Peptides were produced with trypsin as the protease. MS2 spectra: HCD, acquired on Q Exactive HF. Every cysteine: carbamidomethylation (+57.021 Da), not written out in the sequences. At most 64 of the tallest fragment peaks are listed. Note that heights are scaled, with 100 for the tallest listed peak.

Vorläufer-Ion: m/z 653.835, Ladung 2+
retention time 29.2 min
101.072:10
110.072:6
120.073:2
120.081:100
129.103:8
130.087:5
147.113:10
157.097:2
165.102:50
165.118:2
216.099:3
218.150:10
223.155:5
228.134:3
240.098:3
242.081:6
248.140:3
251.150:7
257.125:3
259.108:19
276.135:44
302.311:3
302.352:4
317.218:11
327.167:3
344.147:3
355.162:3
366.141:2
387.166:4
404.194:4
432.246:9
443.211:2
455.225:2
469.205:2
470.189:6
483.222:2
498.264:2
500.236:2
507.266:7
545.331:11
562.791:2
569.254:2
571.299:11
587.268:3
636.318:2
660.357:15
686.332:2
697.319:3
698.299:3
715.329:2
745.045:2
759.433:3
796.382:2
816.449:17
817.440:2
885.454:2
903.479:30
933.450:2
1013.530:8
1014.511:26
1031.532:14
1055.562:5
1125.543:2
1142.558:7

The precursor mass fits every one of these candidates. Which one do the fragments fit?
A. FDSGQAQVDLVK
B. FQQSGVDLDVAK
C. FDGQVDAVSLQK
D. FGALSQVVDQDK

Final answer: B, FQQSGVDLDVAK. b and y ion matches: 1 for A, 12 for B, 1 for C and 3 for D.

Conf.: secure
Fragment ions: {"F immonium": 120.081, "b2": 276.135, "y9": 903.479, "y10-NH3": 1014.511, "b2-NH3": 259.108, "y8": 816.449, "y6": 660.357, "y10": 1031.532, "y5": 545.331, "y11-H2O(2+)": 571.299, "y3": 317.218, "Q immonium": 101.072, "y2": 218.150, "y1": 147.113, "y4": 432.246, "y10-H2O": 1013.530, "y1-H2O": 129.103, "y10-H2O(2+)": 507.266, "b11-H2O": 1142.558, "y1-NH3": 130.087, "b3": 404.194, "b3-NH3": 387.166, "a2": 248.140, "int. DLD": 344.147, "y7": 759.433, "int. QQ": 257.125, "int. QS": 216.099, "int. VDLD": 443.211, "int. GV": 157.097}